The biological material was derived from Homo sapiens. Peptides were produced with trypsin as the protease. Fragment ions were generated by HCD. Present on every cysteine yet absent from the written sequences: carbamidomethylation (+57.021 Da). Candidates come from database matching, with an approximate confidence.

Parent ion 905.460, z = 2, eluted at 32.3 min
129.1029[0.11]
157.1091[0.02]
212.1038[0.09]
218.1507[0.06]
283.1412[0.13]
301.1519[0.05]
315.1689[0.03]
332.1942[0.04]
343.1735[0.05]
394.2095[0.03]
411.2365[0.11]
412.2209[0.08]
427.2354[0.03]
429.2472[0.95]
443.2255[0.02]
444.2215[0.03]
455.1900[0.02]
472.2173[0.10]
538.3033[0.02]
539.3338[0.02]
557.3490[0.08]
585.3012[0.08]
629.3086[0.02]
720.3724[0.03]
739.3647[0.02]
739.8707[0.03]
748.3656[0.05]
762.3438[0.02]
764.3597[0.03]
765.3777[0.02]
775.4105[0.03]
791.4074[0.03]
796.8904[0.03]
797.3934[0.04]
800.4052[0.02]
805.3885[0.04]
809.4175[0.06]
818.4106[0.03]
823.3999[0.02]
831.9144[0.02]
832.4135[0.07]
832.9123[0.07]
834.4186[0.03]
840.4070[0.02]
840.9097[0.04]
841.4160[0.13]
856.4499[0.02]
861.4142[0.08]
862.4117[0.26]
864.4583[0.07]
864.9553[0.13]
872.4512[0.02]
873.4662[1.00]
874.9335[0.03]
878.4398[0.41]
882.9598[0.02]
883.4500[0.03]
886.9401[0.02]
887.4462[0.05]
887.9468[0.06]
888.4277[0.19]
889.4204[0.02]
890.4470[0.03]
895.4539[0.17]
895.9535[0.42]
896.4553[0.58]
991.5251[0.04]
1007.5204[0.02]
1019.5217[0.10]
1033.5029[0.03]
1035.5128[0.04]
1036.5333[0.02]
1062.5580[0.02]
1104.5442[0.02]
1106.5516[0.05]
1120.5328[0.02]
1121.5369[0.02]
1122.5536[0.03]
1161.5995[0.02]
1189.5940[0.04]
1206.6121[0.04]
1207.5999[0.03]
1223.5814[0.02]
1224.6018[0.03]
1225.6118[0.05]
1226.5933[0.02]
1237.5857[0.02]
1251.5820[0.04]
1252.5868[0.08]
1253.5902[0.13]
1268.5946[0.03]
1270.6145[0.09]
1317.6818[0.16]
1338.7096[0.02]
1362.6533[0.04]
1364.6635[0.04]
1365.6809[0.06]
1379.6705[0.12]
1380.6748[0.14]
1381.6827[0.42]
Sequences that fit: {"RGEEIYGTISM(ox)KPNAK": 0.99}
Matched intensity: 59% | Cleavages seen: 12 of 15 | Protein match: Protein arginine N-methyltransferase 8 (PRMT8, Q9NR22) | Position in protein: 350-365 | Order taken from the database: R1-E3, T8-I9
Fragment assignments: parent-CH4SO^2+ (873.47) | y4 (429.25) | parent-H2O^2+ (896.46) | b12 (1381.68) | b8-H2O (888.43) | b12-CH4SO (1317.68) | int PNA (283.14) | b11 (1253.59) | y1-H2O (129.10) | y4-H2O (411.24) | b4 (472.22) | b9 (1019.52) | b5 (585.30) | y4-NH3 (412.22) | y5 (557.35) | b15^2+ 13C (832.91) | b15^2+ (832.41) | y2 (218.15) | b3 (343.17) | b6 (748.37) | b10 (1106.55) | y3 (332.19) | b11-CH4SO (1189.59) | b14^2+ 13C (797.39) | a9 (991.53) | b7 (805.39) | b12-NH3 (1364.66) | b14^2+ (796.89) | a6 (720.37) | b13^2+ (739.87) | y7 (791.41) | y3-NH3 (315.17) | y15-H2O^2+ (818.41) | a4 (444.22) | b4-NH3 (455.19) | y10 (1062.56) | b15-H2O^2+ (823.40) | y12 (1338.71)